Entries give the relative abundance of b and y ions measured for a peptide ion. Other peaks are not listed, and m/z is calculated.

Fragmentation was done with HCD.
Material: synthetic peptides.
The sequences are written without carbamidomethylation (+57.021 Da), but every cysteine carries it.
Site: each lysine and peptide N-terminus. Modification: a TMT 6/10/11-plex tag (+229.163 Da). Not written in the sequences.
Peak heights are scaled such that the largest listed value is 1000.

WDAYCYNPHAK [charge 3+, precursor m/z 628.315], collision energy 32
292.690=460 = y(3)++
341.216=710 = y(4)++
376.276=300 = y(1)+
398.237=40 = y(5)++
416.250=50 = b(1)+
447.313=1000 = y(2)+
479.769=20 = y(6)++
531.276=160 = b(2)+
559.784=20 = y(7)++
584.372=330 = y(3)+
602.314=250 = b(3)+
641.316=10 = y(8)++
676.835=40 = y(9)++
681.424=560 = y(4)+
718.816=50 = b(9)++
734.348=30 = y(10)++
754.335=10 = b(10)++
765.377=340 = b(4)+
795.467=50 = y(5)+
925.408=270 = b(5)+
958.531=20 = y(6)+
1088.471=100 = b(6)+
1202.514=210 = b(7)+

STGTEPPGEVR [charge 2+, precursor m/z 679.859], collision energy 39
175.119=310 = y(1)+
274.187=640 = y(2)+
317.202=160 = b(1)+
418.250=80 = b(2)+
460.251=20 = y(4)+
475.271=60 = b(3)+
557.304=40 = y(5)+
576.319=180 = b(4)+
654.357=1000 = y(6)+
705.362=940 = b(5)+
783.400=30 = y(7)+
802.414=70 = b(6)+
884.447=20 = y(8)+
941.469=60 = y(9)+
956.489=30 = b(8)+
1042.516=90 = y(10)+
1085.531=140 = b(9)+
1184.600=50 = b(10)+

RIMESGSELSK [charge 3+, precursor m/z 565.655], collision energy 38
193.639=40 = b(1)++
232.158=20 = y(2)++
288.700=30 = y(3)++
315.702=40 = b(3)++
376.276=360 = y(1)+
380.223=170 = b(4)++
386.271=20 = b(1)+
423.739=60 = b(5)++
452.250=90 = b(6)++
463.308=1000 = y(2)+
495.766=170 = b(7)++
560.287=650 = b(8)++
576.392=470 = y(3)+
616.829=150 = b(9)++
630.396=20 = b(3)+
660.345=70 = b(10)++
705.434=120 = y(4)+
759.438=50 = b(4)+
792.466=60 = y(5)+
846.471=20 = b(5)+
849.488=40 = y(6)+
903.492=40 = b(6)+
936.520=50 = y(7)+
990.524=30 = b(7)+
1119.567=120 = b(8)+
1232.651=20 = b(9)+

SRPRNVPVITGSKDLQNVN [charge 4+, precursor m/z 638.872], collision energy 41
133.061=470 = y(1)+
232.129=80 = y(2)+
317.202=30 = b(1)+
346.212=70 = b(7)+++
363.732=20 = b(4)++
379.235=130 = b(8)+++
416.929=100 = b(9)+++
420.754=60 = b(5)++
450.612=70 = b(10)+++
469.619=40 = b(11)+++
470.288=60 = b(6)++
473.303=60 = b(2)+
518.814=40 = b(7)++
568.349=300 = b(8)++
617.716=70 = b(13)+++
624.891=120 = b(9)++
656.058=1000 = b(14)+++
693.753=100 = b(15)+++
736.439=210 = b(16)+++
746.096=40 = y(18)+++
747.441=30 = b(12)++
774.453=210 = b(17)+++

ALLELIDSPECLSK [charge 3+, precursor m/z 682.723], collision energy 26
368.715=90 = y(4)++
376.276=510 = y(1)+
463.308=920 = y(2)+
481.763=1000 = y(6)++
525.279=270 = y(7)++
527.375=60 = b(3)+
576.392=320 = y(3)+
639.334=40 = y(9)++
656.418=290 = b(4)+
736.422=300 = y(4)+
769.502=500 = b(5)+
865.465=110 = y(5)+
882.586=280 = b(6)+
962.518=320 = y(6)+
997.613=280 = b(7)+
1049.550=90 = y(7)+
1084.645=660 = b(8)+
1164.577=130 = y(8)+
1310.740=70 = b(10)+

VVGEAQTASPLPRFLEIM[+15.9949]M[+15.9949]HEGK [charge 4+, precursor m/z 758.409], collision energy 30
329.239=200 = b(1)+
350.203=467 = y(4)++
376.276=133 = y(1)+
423.721=200 = y(5)++
428.307=133 = b(2)+
433.297=1000 = y(2)+
497.238=133 = y(6)++
553.780=200 = y(7)++
562.340=800 = y(3)+
614.371=333 = b(4)+
653.685=133 = y(14)+++
685.408=200 = b(5)+
699.399=333 = y(4)+
740.057=67 = y(17)+++
813.467=200 = b(6)+
823.766=133 = b(20)+++
846.434=133 = y(5)+
866.780=267 = b(21)+++
898.517=67 = b(15)++
901.466=67 = y(22)+++
914.514=67 = b(7)+
963.038=533 = b(16)++
980.023=267 = y(14)++
985.552=133 = b(8)+
1019.580=267 = b(17)++
1023.539=133 = y(15)++
1059.058=67 = y(16)++
1072.584=133 = b(9)+
1093.098=267 = b(18)++
1166.616=67 = b(19)++

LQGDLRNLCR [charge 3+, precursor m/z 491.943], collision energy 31
175.119=40 = y(1)+
343.254=20 = b(1)+
416.235=1000 = y(6)++
513.798=10 = b(7)++
528.334=10 = b(3)+
562.277=30 = y(4)+
570.340=20 = b(8)++
643.361=480 = b(4)+
650.356=30 = b(9)++

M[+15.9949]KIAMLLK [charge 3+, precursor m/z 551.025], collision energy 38
367.735=150 = b(2)++
376.276=1000 = y(1)+
377.206=60 = b(1)+
424.277=210 = b(3)++
459.796=300 = b(4)++
489.360=820 = y(2)+
525.316=250 = b(5)++
581.858=190 = b(6)++
602.444=500 = y(3)+
637.935=640 = y(7)++
733.484=450 = y(4)+
804.521=440 = y(5)+
917.606=160 = y(6)+
1275.793=90 = b(7)+

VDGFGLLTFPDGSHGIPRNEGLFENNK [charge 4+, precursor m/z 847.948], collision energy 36
329.239=41 = b(1)+
376.276=122 = y(1)+
444.266=122 = b(2)+
490.319=71 = y(2)+
501.287=61 = b(3)+
604.362=153 = y(3)+
618.666=51 = y(14)+++
648.355=112 = b(4)+
666.683=51 = y(16)+++
705.026=20 = y(17)+++
705.377=673 = b(5)+
725.386=31 = y(10)++
733.404=102 = y(4)+
737.377=286 = y(18)+++
773.912=255 = y(11)++
780.404=20 = b(20)+++
786.399=82 = y(19)+++
818.461=908 = b(6)+
830.454=61 = y(12)++
836.930=10 = b(14)++
858.965=316 = y(13)++
865.441=31 = b(15)++
880.473=71 = y(5)+
921.983=20 = b(16)++
927.495=153 = y(14)++
931.545=316 = b(7)+
971.011=61 = y(15)++
993.557=10 = y(6)+
999.521=398 = y(16)++
1032.593=255 = b(8)+
1050.578=71 = y(7)+
1057.035=143 = y(17)++
1105.561=1000 = y(18)++
1170.103=20 = b(20)++
1179.095=143 = y(19)++
1179.621=245 = y(8)+
1229.619=122 = y(20)++
1286.161=20 = y(21)++
1293.664=20 = y(9)+
1391.741=31 = b(11)+
1530.772=20 = y(26)++
1535.794=10 = b(13)+
1546.818=31 = y(11)+

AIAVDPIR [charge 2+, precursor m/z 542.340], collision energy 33
175.119=200 = y(1)+
301.207=80 = b(1)+
385.256=1000 = y(3)+
414.291=80 = b(2)+
485.328=80 = b(3)+
584.397=60 = b(4)+
670.388=30 = y(6)+
699.424=910 = b(5)+
783.472=40 = y(7)+
796.477=20 = b(6)+
909.561=40 = b(7)+

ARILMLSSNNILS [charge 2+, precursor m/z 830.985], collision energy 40
219.134=50 = y(2)+
301.207=20 = b(1)+
457.308=60 = b(2)+
464.304=100 = b(6)++
507.820=170 = b(7)++
551.336=240 = b(8)++
570.393=40 = b(3)+
608.358=940 = b(9)++
665.379=1000 = b(10)++
683.477=50 = b(4)+
721.921=40 = b(11)++
814.517=90 = b(5)+
927.601=70 = b(6)+
1014.633=40 = b(7)+
1101.665=60 = b(8)+
1215.708=130 = b(9)+
1329.751=140 = b(10)+

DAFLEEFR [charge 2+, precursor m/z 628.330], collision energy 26
175.119=230 = y(1)+
322.187=1000 = y(2)+
345.197=190 = b(1)+
416.234=70 = b(2)+
451.230=200 = y(3)+
563.303=130 = b(3)+
580.273=20 = y(4)+
676.387=150 = b(4)+
693.357=40 = y(5)+
805.429=370 = b(5)+
840.425=70 = y(6)+
911.462=180 = y(7)+
934.472=880 = b(6)+
1081.540=130 = b(7)+